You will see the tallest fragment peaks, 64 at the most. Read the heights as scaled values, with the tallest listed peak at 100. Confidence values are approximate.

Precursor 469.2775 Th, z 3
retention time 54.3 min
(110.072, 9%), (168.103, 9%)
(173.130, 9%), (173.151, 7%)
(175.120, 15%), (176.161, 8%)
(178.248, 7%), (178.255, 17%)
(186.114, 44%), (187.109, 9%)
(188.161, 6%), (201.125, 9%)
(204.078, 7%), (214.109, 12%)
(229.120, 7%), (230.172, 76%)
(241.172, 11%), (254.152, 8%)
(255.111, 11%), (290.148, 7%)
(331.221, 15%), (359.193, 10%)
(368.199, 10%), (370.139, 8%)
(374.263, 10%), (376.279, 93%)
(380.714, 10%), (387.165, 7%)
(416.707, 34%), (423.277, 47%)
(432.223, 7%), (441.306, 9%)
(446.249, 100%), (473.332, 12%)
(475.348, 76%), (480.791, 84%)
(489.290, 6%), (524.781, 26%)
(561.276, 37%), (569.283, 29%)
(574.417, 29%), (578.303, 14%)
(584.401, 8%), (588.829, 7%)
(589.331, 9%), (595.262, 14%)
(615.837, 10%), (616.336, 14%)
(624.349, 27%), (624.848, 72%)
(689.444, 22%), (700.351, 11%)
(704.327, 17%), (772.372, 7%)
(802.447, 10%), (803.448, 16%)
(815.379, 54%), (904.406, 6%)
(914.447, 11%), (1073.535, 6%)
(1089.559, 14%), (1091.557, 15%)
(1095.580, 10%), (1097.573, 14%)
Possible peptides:
  (+229.16)-TDDRDVVK(+229.16)	99%
Modifications: a TMT 6/10/11-plex tag on the N-terminus and a TMT 6/10/11-plex tag on K8 | Theoretical neutral mass: 1404.7978 Da | Explained intensity: 53% | Cleavages seen: 7 of 7 | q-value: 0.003 | From protein: Tyrosine--tRNA ligase (tyrS, B8G0N6) | Position in protein: 259-266 | Taxon: Desulfitobacterium hafniense | Precursor neutral mass: 1404.811 Da | Specificity: one end was not made by the enzyme | Order not shown by the fragments: none
Peak labels: y1 +K(+229.16) 376.28 | y2 +V 475.35 | y3 +V 574.42 | y4 +D 689.44 | y5++ +R 423.28 | y6++ +D 480.79 | b1 +(+229.16)-T 331.22 | b2 +D 446.25 | b3 +D 561.28 | b4++ +R 359.19 | b5++ +D 416.71 | b4-NH3 700.35 | b5-NH3 815.38 | b6-NH3 914.45 | int. DDR 387.17 | tag ion 230.17

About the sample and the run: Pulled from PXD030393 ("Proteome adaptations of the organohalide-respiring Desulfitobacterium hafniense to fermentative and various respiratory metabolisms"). The sample was prepared from Desulfitobacterium hafniense DCB-2. Sample conditions: strain: DCB-2; material: cells; extract: OFF-Gel peptide fraction; fraction: 02. Cleaved with trypsin. MS instrument: Orbitrap Fusion Lumos | fragmentation: HCD.